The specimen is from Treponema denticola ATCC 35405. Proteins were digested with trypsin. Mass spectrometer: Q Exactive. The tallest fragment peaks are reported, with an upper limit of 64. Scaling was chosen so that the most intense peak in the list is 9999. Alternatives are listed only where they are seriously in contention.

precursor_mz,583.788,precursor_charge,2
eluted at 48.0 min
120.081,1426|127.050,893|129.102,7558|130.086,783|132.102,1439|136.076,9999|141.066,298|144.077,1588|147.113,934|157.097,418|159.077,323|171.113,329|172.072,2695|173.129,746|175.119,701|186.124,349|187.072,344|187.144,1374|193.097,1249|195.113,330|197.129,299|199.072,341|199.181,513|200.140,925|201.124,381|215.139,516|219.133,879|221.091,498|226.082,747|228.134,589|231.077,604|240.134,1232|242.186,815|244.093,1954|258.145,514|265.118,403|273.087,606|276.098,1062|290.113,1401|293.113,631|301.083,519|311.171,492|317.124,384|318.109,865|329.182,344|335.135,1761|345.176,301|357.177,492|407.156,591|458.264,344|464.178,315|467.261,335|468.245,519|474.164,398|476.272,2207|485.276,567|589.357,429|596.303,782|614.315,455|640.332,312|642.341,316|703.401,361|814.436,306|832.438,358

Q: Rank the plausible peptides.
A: NGYENIKESL
Posterior probability: 99%

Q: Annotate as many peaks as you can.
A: 132.102 y1, 136.076 Imm-Y, 144.077 a2, 172.072 b2, 201.124 y2-H2O, 219.133 y2, 317.124 b3-H2O, 318.109 b3-NH3, 335.135 b3, 345.176 int KES, 357.177 int ENI, 407.156 int YEN, 458.264 y4-H2O, 464.178 b4, 476.272 y4, 485.276 int ENIK, 589.357 y5, 703.401 y6, 814.436 y7-H2O, 832.438 y7

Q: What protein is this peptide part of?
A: FeS assembly ATPase SufC (sufC, Q73PX9), residues 237 to 246.